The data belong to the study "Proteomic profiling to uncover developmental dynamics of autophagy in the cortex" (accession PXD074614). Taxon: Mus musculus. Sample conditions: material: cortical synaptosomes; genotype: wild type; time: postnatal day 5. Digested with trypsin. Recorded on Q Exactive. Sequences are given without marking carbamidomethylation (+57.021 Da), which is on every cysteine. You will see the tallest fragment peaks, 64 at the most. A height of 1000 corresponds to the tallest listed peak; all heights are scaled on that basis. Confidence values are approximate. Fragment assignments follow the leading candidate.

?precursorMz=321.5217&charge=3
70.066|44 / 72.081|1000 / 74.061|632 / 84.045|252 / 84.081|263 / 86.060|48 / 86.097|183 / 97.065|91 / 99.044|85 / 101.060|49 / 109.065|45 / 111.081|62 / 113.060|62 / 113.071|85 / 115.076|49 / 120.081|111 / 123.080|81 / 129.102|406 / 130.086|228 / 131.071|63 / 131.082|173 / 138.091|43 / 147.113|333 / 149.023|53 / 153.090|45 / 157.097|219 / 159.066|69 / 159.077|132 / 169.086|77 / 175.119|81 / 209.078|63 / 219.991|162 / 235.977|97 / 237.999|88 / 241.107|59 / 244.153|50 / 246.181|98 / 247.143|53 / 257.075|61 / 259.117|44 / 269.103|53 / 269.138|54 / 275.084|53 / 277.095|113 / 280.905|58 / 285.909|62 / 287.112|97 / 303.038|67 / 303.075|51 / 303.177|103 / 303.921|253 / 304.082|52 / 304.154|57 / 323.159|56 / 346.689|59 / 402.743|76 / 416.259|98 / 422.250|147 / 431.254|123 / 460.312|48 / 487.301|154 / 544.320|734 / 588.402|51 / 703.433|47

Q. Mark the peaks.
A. y1 at 147.11, y1²⁺ at 74.06, y2 at 246.18, y4 at 460.31, y5 at 588.40, y6 at 703.43, y7²⁺ at 402.74, y8²⁺ at 431.25, b2 at 159.08, y1-H2O at 129.10, y1-NH3 at 130.09, y8-H2O²⁺ at 422.25, a2 at 131.08, imm V at 72.08, imm K-NH3 at 84.08, imm L/I at 86.10

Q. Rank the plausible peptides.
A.
* TGTDKTLVK (99%)

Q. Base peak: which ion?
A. Ion imm V is the peak at m/z 72.081: the immonium ion of valine.

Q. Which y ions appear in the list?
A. y1, y2, y4, y5, y6, y7 and y8.